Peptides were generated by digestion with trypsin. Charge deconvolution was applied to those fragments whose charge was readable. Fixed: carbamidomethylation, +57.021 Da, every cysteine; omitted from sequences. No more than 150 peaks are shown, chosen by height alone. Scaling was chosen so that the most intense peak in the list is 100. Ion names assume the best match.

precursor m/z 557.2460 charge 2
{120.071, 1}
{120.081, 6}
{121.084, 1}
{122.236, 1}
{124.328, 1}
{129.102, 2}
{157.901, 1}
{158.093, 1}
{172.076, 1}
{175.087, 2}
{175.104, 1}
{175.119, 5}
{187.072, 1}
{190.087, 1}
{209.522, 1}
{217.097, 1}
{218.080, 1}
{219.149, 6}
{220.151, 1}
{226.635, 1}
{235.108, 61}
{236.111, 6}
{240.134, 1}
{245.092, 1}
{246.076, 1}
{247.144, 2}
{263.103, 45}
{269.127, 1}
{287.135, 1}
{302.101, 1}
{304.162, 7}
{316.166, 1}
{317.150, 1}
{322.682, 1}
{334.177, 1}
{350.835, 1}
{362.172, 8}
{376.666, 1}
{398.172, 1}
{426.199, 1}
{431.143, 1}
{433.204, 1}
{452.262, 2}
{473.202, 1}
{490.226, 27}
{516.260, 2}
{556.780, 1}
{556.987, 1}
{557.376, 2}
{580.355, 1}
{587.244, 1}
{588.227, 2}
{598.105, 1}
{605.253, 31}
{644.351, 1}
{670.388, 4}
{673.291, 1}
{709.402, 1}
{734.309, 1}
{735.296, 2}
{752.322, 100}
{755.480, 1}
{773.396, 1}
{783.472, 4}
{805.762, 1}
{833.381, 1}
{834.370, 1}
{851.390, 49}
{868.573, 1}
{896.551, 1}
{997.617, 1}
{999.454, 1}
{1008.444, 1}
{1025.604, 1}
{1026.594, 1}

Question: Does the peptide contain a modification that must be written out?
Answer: No modifications to list.

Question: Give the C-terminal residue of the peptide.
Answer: Arginine, i.e. R.

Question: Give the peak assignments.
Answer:
y1+: 175.119
y2+: 304.162
y3+: 433.204
y4+: 490.226
y5+: 605.253
y6+: 752.322
y6++: 376.666
y7+: 851.390
y7++: 426.199
b2+: 263.103
b3+: 362.172
y1-NH3+: 158.093
y2-NH3+: 287.135
y4-NH3+: 473.202
y5-H2O+: 587.244
y5-NH3+: 588.227
y6-H2O+: 734.309
y6-NH3+: 735.296
y7-H2O+: 833.381
y7-NH3+: 834.370
b2-H2O+: 245.092
a2+: 235.108
a3+: 334.177
int. GE: 187.072
int. FV-CO: 219.149
int. FV: 247.144
int. DGE: 302.101
int. DGEE: 431.143
immonium F: 120.081
immonium F iso1: 121.084
int. FV-CO iso1: 220.151
a2+ iso1: 236.111

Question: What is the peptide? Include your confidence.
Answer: DFVFDGEER (99%)